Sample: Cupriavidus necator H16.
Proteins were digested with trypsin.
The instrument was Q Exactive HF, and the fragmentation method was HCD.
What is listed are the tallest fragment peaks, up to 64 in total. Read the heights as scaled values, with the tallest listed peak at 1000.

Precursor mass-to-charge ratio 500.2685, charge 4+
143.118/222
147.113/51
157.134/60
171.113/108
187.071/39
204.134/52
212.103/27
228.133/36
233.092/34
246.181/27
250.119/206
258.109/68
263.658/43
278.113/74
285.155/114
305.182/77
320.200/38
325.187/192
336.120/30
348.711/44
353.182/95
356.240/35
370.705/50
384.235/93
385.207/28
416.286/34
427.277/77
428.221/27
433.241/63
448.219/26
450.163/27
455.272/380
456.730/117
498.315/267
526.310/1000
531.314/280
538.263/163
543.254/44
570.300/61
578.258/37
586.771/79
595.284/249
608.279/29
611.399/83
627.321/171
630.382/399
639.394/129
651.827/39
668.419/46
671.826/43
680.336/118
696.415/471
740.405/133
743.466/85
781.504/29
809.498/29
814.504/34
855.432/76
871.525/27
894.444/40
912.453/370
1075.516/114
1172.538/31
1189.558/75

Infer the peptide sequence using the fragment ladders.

The precursor appears at m/z 500.2685 with charge 4+; its neutral mass is 1997.045 Da.

Start at 19.018 (water plus a proton) and follow the y series from the C-terminus:
y1 147.113: +128.095 = K
y2 204.134: +57.021 = G
y3 305.182: +101.048 = T
y4 433.241: +128.059 = Q
y5 570.300: +137.059 = H
y6 627.321: +57.021 = G
y7 740.405: +113.084 = L/I
y8 855.432: +115.027 = D
y9 912.453: +57.021 = G
y10 1075.516: +163.063 = Y
y11 1189.558: +114.042 = N
Remaining mass between the last y ion and MH+: 808.49 = an unassigned stretch

b-ion ladder, read starting at the N-terminus, from a single proton (1.007):
b(n) 384.235: +383.228 = an unassigned stretch
b(n) 455.272: +71.037 = A
b(n) 526.310: +71.038 = A
b(n) 639.394: +113.084 = L/I
b(n) 696.415: +57.021 = G
b(n) 809.498: +113.083 = L/I

Putting the steps together: <gap 383.228>AALGLNYGDLGHQTGK. This is not a full sequence. Mass does not tell L from I, so L stands for either.

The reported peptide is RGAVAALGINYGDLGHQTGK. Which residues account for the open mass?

RGAV accounts for the 383.228 gap (calc. 383.228).
Whole peptide: calculated 1997.044 Da, measured 1997.045.

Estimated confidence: very strong, 99%
Assigned peaks: {"143.12": "int. AV-28", "147.11": "y1", "171.11": "int. AV", "204.13": "y2", "228.13": "int. IN", "250.12": "int. NY-28", "263.66": "b6^2+", "278.11": "int. NY", "285.16": "int. GIN", "305.18": "y3", "320.20": "b7^2+", "336.12": "int. YGD", "348.71": "b8^2+", "356.24": "a4", "370.71": "y7^2+", "384.24": "b4", "427.28": "a5", "428.22": "y8^2+", "433.24": "y4", "448.22": "y9-17^2+", "450.16": "int. NYGD", "455.27": "b5", "456.73": "y9^2+", "498.32": "a6", "526.31": "b6", "538.26": "y10^2+", "570.30": "y5", "586.77": "y11-17^2+", "595.28": "y11^2+", "611.40": "a7", "627.32": "y6", "639.39": "b7", "651.83": "y12^2+", "668.42": "a8", "671.83": "y13-17^2+", "680.34": "y13^2+", "696.42": "b8", "740.41": "y7", "781.50": "a9", "809.50": "b9", "855.43": "y8", "894.44": "y9-18", "912.45": "y9", "1075.52": "y10", "1172.54": "y11-17", "1189.56": "y11"}